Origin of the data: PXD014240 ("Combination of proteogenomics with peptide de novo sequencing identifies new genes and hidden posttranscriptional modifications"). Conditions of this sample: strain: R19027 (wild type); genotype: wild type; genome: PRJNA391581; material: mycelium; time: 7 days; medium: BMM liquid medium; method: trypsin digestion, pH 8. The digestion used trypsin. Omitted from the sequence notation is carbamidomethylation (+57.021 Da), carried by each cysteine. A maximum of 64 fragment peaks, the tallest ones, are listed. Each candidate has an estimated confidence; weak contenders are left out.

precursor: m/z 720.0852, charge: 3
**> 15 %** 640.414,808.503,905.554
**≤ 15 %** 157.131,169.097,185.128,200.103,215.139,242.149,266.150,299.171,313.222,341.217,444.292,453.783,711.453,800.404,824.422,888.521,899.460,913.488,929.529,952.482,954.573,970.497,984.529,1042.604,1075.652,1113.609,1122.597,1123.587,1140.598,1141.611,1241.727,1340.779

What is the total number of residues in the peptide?
Peptide length = 22 residues.

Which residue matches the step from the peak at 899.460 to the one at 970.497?
Here the gap is 71.037, a match for alanine (A) with its residue mass of 71.037.

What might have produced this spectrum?
  ALGVWDTVGALGIPPAPVIGVR 0.99

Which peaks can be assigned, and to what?
mz,ion
157.131,a2
169.097,int. PA
185.128,b2
242.149,b3
266.150,int. PPA
299.171,int. GALG
313.222,a4
341.217,b4
444.292,y4
640.414,y6
711.453,y7
808.503,y8
824.422,b8-H2O
888.521,y9-NH3
899.460,b9
905.554,y9
952.482,b10-H2O
970.497,b10
1075.652,y11
1122.597,b12-H2O
1140.598,b12
1141.611,b12 13C

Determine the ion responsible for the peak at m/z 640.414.
m/z: 640.414 | Ion: y6 | Description: the last 6 residues (PVIGVR), charge 1+

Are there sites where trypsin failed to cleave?
No missed cleavages.

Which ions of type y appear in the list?
y4, y6, y7, y8, y9 and y11.

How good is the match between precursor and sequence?
The error is +1.3 ppm relative to the theoretical m/z of 720.0843.